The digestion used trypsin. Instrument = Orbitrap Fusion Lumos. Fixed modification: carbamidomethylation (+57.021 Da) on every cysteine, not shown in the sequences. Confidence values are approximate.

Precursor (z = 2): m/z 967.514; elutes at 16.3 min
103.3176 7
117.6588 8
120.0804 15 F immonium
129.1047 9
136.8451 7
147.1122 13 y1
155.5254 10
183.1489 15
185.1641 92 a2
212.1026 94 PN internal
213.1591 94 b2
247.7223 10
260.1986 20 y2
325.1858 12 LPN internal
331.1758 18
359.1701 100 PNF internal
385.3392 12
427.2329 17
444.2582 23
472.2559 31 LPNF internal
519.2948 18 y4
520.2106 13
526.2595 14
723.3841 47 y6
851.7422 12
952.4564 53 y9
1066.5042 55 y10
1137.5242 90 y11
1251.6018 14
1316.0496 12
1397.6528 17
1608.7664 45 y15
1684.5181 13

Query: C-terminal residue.
Lysine, written K.

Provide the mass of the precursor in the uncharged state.
M = (m/z − 1.00728) × 2 = 1933.013 Da.

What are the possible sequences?
VILPNFLANGGDGFQMIK
Estimated probability: 99%

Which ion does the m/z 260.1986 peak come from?
The peak at m/z 260.1986 comes from y2, that is, the last 2 residues (IK), charge 1+.

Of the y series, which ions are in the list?
y1, y2, y4, y6, y9, y10, y11 and y15.

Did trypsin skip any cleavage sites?
No missed sites.